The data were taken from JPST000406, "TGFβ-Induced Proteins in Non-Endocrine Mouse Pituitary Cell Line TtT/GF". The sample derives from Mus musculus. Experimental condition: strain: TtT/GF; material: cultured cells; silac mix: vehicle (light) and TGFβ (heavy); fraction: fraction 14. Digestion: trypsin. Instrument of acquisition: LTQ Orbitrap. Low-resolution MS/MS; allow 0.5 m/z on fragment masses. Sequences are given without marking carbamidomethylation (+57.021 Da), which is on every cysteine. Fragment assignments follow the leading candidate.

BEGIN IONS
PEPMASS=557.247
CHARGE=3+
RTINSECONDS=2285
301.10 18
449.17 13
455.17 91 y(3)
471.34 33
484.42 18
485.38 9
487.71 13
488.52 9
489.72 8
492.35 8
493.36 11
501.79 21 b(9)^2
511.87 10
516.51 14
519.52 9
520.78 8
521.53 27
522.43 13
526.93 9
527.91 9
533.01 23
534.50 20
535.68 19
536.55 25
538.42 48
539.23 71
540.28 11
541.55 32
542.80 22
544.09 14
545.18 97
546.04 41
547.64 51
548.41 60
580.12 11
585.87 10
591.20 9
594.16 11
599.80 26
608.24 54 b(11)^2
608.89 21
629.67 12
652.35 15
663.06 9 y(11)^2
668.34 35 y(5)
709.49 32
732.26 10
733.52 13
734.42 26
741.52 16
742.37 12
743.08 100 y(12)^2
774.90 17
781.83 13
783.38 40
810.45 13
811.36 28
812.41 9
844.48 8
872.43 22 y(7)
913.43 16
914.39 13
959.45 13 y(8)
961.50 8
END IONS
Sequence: NACDHLSGFNVCNR(+6.02)
Chance of being right: 99%
PTMs: a heavy SILAC label on R14
Chemical formula: C60[13C]6H102N24O23S2
Calculated mass: 1668.7192 Da
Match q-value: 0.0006
From protein: Splicing factor 3B subunit 6 (Sf3b6, P59708)
Taxon: Mus musculus
Order taken from the database: N1-A2, D4-L6, G8-F9, N10-V11, C12-R14